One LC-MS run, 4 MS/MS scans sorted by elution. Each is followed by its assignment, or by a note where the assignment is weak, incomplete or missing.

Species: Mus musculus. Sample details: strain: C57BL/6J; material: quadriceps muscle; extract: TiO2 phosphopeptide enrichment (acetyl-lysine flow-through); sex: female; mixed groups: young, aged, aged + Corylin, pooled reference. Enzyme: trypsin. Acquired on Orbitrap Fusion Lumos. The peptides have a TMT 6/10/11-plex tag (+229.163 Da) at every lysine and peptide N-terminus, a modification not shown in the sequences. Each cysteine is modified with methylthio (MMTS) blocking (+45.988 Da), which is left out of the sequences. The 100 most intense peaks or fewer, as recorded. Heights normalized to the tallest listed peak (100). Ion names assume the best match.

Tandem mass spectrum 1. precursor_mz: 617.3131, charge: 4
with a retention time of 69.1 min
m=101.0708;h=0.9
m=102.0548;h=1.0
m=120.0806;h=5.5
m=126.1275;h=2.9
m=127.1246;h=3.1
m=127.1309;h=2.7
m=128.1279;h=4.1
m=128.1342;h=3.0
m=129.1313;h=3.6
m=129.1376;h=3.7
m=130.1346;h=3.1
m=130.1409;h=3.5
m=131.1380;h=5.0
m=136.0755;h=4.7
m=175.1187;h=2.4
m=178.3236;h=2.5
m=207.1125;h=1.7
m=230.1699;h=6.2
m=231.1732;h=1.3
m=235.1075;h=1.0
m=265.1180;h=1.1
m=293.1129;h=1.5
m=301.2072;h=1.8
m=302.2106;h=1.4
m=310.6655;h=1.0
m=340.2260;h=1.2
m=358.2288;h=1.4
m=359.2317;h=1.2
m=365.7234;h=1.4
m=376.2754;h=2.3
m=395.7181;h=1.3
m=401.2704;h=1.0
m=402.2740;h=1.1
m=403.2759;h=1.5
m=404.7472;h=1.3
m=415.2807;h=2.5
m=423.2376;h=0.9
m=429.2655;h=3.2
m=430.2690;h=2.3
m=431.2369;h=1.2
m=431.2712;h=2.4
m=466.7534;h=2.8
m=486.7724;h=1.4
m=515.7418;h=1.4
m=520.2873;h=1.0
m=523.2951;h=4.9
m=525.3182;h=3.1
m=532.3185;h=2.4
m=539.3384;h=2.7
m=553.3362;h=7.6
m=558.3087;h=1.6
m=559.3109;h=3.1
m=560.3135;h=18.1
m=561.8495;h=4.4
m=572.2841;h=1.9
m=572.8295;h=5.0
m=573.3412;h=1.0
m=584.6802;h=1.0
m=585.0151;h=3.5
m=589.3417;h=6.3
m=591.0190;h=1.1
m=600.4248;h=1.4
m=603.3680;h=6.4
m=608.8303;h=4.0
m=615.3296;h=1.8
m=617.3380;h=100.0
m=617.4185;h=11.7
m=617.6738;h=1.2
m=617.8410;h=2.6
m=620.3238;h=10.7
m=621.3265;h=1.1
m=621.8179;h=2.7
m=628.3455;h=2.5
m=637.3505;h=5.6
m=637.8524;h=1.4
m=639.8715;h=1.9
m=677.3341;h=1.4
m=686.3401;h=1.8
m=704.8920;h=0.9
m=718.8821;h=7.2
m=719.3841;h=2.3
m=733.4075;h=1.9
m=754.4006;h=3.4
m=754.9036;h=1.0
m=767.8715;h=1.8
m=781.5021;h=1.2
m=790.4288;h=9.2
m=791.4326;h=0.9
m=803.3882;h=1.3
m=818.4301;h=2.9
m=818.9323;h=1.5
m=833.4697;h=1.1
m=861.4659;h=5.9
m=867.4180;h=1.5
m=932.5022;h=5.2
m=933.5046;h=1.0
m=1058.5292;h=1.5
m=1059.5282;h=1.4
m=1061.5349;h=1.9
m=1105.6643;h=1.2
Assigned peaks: 101.0708 (immonium Q), 102.0548 (immonium E), 120.0806 (immonium F), 126.1275 (reporter ion), 127.1246 (reporter ion), 127.1309 (reporter ion), 128.1279 (reporter ion), 128.1342 (reporter ion), 129.1313 (reporter ion), 129.1376 (reporter ion), 130.1346 (reporter ion), 130.1409 (reporter ion), 131.1380 (reporter ion), 136.0755 (immonium Y), 175.1187 (y1), 207.1125 (int. AY-CO), 230.1699 (whole tag), 231.1732 (whole tag M+1), 235.1075 (int. AY), 265.1180 (int. YE-CO), 293.1129 (int. YE), 365.7234 (y4-H3PO4 2+), 423.2376 (y5-H3PO4 2+), 466.7534 (y6-H3PO4 2+), 515.7418 (y6 2+), 523.2951 (y7-H3PO4 2+), 572.2841 (y7 2+), 572.8295 (y8-H3PO4 2+), 620.3238 (b3), 621.3265 (b3 M+1), 621.8179 (y8 2+), 637.3505 (y9-H3PO4 2+), 637.8524 (y9-H3PO4 2+ M+1), 677.3341 (y9-H2O 2+), 686.3401 (y9 2+), 718.8821 (y10-H3PO4 2+), 719.3841 (y10-H3PO4 2+ M+1), 733.4075 (b4), 754.4006 (y11-H3PO4 2+), 754.9036 (y11-H3PO4 2+ M+1), 767.8715 (y10 2+), 790.4288 (b5), 791.4326 (b5 M+1), 803.3882 (y11 2+), 818.4301 (y13-H3PO4 2+), 818.9323 (y13-H3PO4 2+ M+1), 833.4697 (a6), 861.4659 (b6), 867.4180 (y13 2+), 932.5022 (b7), 933.5046 (b7 M+1)
ID: FQDLGAAYEVLSDS[Phospho]EKR - fairly high, 95%

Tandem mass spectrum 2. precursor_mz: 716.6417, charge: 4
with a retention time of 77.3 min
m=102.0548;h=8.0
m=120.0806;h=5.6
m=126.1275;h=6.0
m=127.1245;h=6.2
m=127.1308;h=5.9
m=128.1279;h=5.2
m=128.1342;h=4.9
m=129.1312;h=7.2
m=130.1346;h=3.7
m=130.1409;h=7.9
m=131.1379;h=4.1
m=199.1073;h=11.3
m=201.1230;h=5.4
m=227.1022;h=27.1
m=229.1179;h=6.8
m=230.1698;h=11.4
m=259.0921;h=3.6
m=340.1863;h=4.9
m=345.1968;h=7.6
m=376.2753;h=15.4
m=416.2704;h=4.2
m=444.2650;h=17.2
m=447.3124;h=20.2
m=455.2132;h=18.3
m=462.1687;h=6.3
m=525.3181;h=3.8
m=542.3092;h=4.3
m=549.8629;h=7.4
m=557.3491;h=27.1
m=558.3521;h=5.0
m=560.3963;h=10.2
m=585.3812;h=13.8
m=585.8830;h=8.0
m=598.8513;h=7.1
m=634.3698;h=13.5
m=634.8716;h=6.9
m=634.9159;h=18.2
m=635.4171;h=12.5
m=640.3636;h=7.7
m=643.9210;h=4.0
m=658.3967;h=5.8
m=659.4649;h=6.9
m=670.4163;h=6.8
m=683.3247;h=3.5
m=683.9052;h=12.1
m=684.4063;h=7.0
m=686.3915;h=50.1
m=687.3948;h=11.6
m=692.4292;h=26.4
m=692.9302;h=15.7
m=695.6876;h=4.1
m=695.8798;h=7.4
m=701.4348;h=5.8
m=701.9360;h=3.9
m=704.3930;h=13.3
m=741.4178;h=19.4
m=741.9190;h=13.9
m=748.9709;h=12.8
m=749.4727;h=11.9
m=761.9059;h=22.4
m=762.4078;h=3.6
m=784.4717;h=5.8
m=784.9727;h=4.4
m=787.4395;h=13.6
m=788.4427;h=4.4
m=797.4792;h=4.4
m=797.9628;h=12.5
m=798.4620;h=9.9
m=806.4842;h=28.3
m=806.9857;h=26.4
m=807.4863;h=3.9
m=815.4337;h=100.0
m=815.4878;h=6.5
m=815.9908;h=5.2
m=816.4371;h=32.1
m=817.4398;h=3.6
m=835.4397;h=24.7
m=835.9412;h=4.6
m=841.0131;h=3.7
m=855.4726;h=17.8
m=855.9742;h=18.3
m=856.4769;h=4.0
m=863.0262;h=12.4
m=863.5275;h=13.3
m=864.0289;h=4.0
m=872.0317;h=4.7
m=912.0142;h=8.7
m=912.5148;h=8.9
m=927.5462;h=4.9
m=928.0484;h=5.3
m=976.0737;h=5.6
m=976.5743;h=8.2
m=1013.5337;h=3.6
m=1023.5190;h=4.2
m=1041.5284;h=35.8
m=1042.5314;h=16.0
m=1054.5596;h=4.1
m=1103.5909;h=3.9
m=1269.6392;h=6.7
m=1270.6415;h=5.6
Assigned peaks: 102.0548 (immonium E), 126.1275 (reporter ion), 127.1245 (reporter ion), 127.1308 (reporter ion), 128.1279 (reporter ion), 128.1342 (reporter ion), 129.1312 (reporter ion), 130.1346 (reporter ion), 130.1409 (reporter ion), 131.1379 (reporter ion), 199.1073 (int. EP-CO), 201.1230 (int. ID-CO), 227.1022 (int. EP), 229.1179 (int. ID), 230.1698 (whole tag), 259.0921 (int. EE), 340.1863 (int. PEI), 345.1968 (b1), 376.2753 (y1), 416.2704 (a2), 444.2650 (b2), 447.3124 (y2), 455.2132 (int. PEID), 542.3092 (y7 2+), 549.8629 (y8-H3PO4 2+), 557.3491 (b3), 558.3521 (b3 M+1), 560.3963 (y3), 585.3812 (y9-H3PO4 2+), 585.8830 (y9-H3PO4 2+ M+1), 598.8513 (y8 2+), 634.3698 (y9 2+), 634.8716 (y9 2+ M+1), 634.9159 (y10-H3PO4 2+), 635.4171 (y10-H3PO4 2+ M+1), 658.3967 (a4), 659.4649 (y4), 683.3247 (int. PEIDLD), 683.9052 (y10 2+), 684.4063 (y10 2+ M+1), 686.3915 (b4), 687.3948 (b4 M+1), 692.4292 (y11-H3PO4 2+), 692.9302 (y11-H3PO4 2+ M+1), 741.4178 (y11 2+), 741.9190 (y11 2+ M+1), 748.9709 (y12-H3PO4 2+), 749.4727 (y12-H3PO4 2+ M+1), 787.4395 (a5), 788.4427 (a5 M+1), 797.9628 (y12 2+), 798.4620 (y12 2+ M+1), 806.4842 (y13-H3PO4 2+), 806.9857 (y13-H3PO4 2+ M+1), 807.4863 (y13-H3PO4 2+ M+2), 815.4337 (b5), 816.4371 (b5 M+1), 817.4398 (b5 M+2), 855.4726 (y13 2+), 855.9742 (y13 2+ M+1), 856.4769 (y13 2+ M+2), 863.0262 (y14-H3PO4 2+), 863.5275 (y14-H3PO4 2+ M+1), 864.0289 (y14-H3PO4 2+ M+2), 912.0142 (y14 2+), 912.5148 (y14 2+ M+1), 927.5462 (y15-H3PO4 2+), 928.0484 (y15-H3PO4 2+ M+1), 976.0737 (y16-H3PO4 2+), 976.5743 (y16-H3PO4 2+ M+1), 1013.5337 (a7), 1023.5190 (b7-H2O), 1041.5284 (b7), 1042.5314 (b7 M+1), 1103.5909 (b18-H3PO4 2+), 1269.6392 (b9), 1270.6415 (b9 M+1)
ID: DVLEEPEIDLDVALRTS[Phospho]VIAK - medium, 75%; else DVLEEPEIDLDVALRT[Phospho]SVIAK - very low, 25%

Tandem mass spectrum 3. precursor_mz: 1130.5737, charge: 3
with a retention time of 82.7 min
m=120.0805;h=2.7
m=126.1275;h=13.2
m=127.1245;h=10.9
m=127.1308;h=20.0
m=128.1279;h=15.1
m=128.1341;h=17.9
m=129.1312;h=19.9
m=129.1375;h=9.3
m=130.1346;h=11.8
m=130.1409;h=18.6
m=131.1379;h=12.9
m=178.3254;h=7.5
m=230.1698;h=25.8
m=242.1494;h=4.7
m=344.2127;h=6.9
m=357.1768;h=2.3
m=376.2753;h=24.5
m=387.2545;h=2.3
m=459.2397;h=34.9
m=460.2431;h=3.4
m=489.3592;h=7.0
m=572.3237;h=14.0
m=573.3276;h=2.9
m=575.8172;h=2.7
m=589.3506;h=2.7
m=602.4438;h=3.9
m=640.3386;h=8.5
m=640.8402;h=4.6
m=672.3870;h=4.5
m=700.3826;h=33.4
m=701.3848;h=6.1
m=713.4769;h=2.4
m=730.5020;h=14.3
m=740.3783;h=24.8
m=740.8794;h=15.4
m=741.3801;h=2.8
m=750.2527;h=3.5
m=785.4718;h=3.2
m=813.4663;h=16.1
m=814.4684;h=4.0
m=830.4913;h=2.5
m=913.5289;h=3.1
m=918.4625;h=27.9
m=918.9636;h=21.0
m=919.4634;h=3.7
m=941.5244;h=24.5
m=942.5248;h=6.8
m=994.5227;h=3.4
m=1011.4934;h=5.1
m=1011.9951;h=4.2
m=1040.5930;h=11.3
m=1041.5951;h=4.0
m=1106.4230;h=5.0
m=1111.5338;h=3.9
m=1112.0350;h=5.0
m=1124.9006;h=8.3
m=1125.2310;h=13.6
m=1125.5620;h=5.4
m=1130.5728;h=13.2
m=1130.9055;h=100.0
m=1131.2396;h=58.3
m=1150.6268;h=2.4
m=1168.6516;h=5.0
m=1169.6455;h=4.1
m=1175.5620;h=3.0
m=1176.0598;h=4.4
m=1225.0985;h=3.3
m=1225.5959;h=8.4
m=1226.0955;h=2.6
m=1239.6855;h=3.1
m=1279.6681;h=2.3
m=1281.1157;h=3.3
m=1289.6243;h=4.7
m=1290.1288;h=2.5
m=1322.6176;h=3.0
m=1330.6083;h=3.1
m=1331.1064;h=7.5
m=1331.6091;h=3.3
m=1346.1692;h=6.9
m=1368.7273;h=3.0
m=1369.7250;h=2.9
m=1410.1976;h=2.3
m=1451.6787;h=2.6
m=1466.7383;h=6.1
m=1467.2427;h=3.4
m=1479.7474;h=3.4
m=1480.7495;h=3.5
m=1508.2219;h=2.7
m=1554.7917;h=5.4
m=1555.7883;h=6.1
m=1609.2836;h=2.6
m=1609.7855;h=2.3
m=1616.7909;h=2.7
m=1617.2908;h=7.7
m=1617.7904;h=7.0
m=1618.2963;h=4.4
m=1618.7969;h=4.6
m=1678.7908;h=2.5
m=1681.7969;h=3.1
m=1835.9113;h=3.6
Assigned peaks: 126.1275 (reporter ion), 127.1245 (reporter ion), 127.1308 (reporter ion), 128.1279 (reporter ion), 128.1341 (reporter ion), 129.1312 (reporter ion), 129.1375 (reporter ion), 130.1346 (reporter ion), 130.1409 (reporter ion), 131.1379 (reporter ion), 230.1698 (whole tag), 242.1494 (int. LQ), 344.2127 (b1), 357.1768 (int. DLQ), 376.2753 (y1), 459.2397 (b2), 460.2431 (b2 M+1), 489.3592 (y2), 572.3237 (b3), 573.3276 (b3 M+1), 575.8172 (y7 2+), 602.4438 (y3), 640.3386 (y8 2+), 640.8402 (y8 2+ M+1), 672.3870 (a4), 700.3826 (b4), 701.3848 (b4 M+1), 713.4769 (y4-NH3), 730.5020 (y4), 740.3783 (y10 2+), 740.8794 (y10 2+ M+1), 741.3801 (y10 2+ M+2), 785.4718 (a5), 813.4663 (b5), 814.4684 (b5 M+1), 913.5289 (a6), 918.4625 (y14 2+), 918.9636 (y14 2+ M+1), 919.4634 (y14 2+ M+2), 941.5244 (b6), 942.5248 (b6 M+1), 994.5227 (y6), 1011.4934 (y16 2+), 1011.9951 (y16 2+ M+1), 1040.5930 (b7), 1041.5951 (b7 M+1), 1111.5338 (y18 2+), 1112.0350 (y18 2+ M+1), 1124.9006 (prec-NH3 3+), 1125.2310 (prec-NH3 3+ M+1), 1125.5620 (prec-NH3 3+ M+2), 1130.5728 (prec 3+), 1150.6268 (y7), 1168.6516 (b8), 1169.6455 (b8 M+1), 1175.5620 (y19 2+), 1176.0598 (y19 2+ M+1), 1225.0985 (y20 2+), 1225.5959 (y20 2+ M+1), 1226.0955 (y20 2+ M+2), 1239.6855 (b9), 1279.6681 (y8), 1330.6083 (b22 2+), 1331.1064 (b22 2+ M+1), 1331.6091 (b22 2+ M+2), 1368.7273 (b10), 1369.7250 (b10 M+1), 1479.7474 (y10), 1480.7495 (y10 M+1), 1554.7917 (b12), 1555.7883 (b12 M+1), 1835.9113 (y14)
ID: NDLQLQVQAEADGLADAEERCDQLIK - high, 99%
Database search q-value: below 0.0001

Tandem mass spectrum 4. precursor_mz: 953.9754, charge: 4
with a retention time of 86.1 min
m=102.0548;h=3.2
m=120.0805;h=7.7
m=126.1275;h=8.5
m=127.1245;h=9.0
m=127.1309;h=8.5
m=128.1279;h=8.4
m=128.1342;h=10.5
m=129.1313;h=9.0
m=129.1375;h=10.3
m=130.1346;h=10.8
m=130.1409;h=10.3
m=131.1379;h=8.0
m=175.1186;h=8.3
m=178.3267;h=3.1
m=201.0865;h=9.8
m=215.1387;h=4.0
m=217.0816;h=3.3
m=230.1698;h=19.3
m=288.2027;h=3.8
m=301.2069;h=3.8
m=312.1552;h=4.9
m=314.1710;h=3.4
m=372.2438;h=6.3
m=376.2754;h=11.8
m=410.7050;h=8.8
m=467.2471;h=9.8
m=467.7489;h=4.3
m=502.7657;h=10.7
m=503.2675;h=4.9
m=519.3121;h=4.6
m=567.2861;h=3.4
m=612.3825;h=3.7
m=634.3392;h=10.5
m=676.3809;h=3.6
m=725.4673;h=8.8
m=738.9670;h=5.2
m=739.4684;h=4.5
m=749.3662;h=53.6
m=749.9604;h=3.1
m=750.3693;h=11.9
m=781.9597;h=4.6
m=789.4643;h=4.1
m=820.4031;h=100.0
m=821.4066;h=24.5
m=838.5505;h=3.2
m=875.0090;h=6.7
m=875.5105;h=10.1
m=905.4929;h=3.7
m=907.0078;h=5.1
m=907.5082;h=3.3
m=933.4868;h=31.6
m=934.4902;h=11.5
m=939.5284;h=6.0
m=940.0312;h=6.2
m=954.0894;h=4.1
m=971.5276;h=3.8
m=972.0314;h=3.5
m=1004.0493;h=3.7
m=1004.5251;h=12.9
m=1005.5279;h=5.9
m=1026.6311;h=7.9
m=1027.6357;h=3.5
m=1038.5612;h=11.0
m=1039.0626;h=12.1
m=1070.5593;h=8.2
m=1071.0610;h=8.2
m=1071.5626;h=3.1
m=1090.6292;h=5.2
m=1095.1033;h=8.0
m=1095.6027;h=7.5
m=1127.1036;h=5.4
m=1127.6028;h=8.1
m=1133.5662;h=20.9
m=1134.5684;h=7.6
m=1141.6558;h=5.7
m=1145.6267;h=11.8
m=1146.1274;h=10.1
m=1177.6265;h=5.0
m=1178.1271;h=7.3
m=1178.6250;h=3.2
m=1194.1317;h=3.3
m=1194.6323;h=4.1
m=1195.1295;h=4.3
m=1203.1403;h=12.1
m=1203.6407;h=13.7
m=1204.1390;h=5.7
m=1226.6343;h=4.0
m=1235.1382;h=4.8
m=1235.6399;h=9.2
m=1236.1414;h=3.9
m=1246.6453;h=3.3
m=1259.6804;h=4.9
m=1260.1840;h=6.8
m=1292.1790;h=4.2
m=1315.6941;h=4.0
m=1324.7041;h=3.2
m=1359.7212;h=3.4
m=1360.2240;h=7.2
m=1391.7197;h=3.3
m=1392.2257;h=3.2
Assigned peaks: 102.0548 (immonium E), 120.0805 (immonium F), 126.1275 (reporter ion), 127.1245 (reporter ion), 127.1309 (reporter ion), 128.1279 (reporter ion), 128.1342 (reporter ion), 129.1313 (reporter ion), 129.1375 (reporter ion), 130.1346 (reporter ion), 130.1409 (reporter ion), 131.1379 (reporter ion), 175.1186 (y1), 201.0865 (int. AE), 215.1387 (int. TL), 217.0816 (int. DT), 230.1698 (whole tag), 288.2027 (y2), 301.2069 (b1), 314.1710 (int. IAE), 372.2438 (b2), 519.3121 (b3), 612.3825 (y5-CH4SO), 634.3392 (b4), 676.3809 (y5), 725.4673 (y6-CH4SO), 749.3662 (b5), 749.9604 (y11-CH4SO 2+), 750.3693 (b5 M+1), 781.9597 (y11 2+), 789.4643 (y6), 820.4031 (b6), 821.4066 (b6 M+1), 838.5505 (y7-CH4SO), 875.0090 (y13-CH4SO 2+), 875.5105 (y13-CH4SO 2+ M+1), 905.4929 (a7), 907.0078 (y13 2+), 907.5082 (y13 2+ M+1), 933.4868 (b7), 934.4902 (b7 M+1), 939.5284 (y14-CH4SO 2+), 940.0312 (y14-CH4SO 2+ M+1), 971.5276 (y14 2+), 972.0314 (y14 2+ M+1), 1004.5251 (b8), 1005.5279 (b8 M+1), 1026.6311 (y9-CH4SO), 1027.6357 (y9-CH4SO M+1), 1070.5593 (y16-H3PO4 2+), 1071.0610 (y16-H3PO4 2+ M+1), 1071.5626 (y16-H3PO4 2+ M+2), 1090.6292 (y9), 1127.1036 (y17-H3PO4 2+), 1127.6028 (y17-H3PO4 2+ M+1), 1133.5662 (b9), 1134.5684 (b9 M+1), 1141.6558 (y10-CH4SO), 1177.6265 (y18-H3PO4 2+), 1178.1271 (y18-H3PO4 2+ M+1), 1178.6250 (y18-H3PO4 2+ M+2), 1235.1382 (y19-H3PO4 2+), 1235.6399 (y19-H3PO4 2+ M+1), 1236.1414 (y19-H3PO4 2+ M+2), 1246.6453 (b10), 1391.7197 (y22-H3PO4 2+), 1392.2257 (y22-H3PO4 2+ M+1)
ID: AAFDDAIAELDTLS[Phospho]EESYKDSTLIM[Oxidation]QLLR - high, 98%